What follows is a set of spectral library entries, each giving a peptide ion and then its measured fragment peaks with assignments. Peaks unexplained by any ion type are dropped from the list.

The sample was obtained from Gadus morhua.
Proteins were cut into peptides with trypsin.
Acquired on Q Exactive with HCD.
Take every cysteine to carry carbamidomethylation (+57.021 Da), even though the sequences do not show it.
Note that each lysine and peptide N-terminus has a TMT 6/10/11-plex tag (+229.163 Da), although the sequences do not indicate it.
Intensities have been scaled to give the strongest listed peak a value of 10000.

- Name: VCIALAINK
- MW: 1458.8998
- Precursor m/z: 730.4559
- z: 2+
230.170 10000 tag ion
301.244 2207 a1
329.239 3090 b1
376.276 3622 y1
489.269 3080 b2
490.319 3216 y2
574.359 1371 a3
602.354 2034 b3
603.402 1832 y3
673.391 3763 b4
674.439 2311 y4
786.475 3069 b5
787.524 2062 y5
857.512 3134 b6
858.561 2330 y6
970.597 1352 b7
971.646 742 y7
1131.676 1706 y8
ID confidence: very strong

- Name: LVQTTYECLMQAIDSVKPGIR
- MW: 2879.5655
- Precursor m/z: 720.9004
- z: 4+
133.043 2067 C(cam) immonium
136.076 10000 Y immonium
175.119 2428 y1
230.170 6606 tag ion
293.113 1616 int. YE
343.254 3586 b1
442.277 5366 y4
442.322 5039 b2
493.321 8516 y7++
550.835 2173 y8++
570.381 5635 b3
607.377 3291 y9++
642.895 5366 y10++
653.418 2057 b4-H2O
671.429 4045 b4
697.919 1685 y11-H2O++
698.414 2566 y11-NH3++
698.914 2676 y11-NH3++ iso1
706.924 5044 y11++
754.466 6016 b5-H2O
772.444 5254 y12++
772.477 7832 b5
828.987 1869 y13++
909.002 1750 y14++
909.504 2147 y14++ iso1
935.540 2449 b6
985.635 2399 y7
1064.583 4094 b7
1100.662 2375 y8
1224.612 1969 b8
1284.783 2162 y10
ID confidence: very strong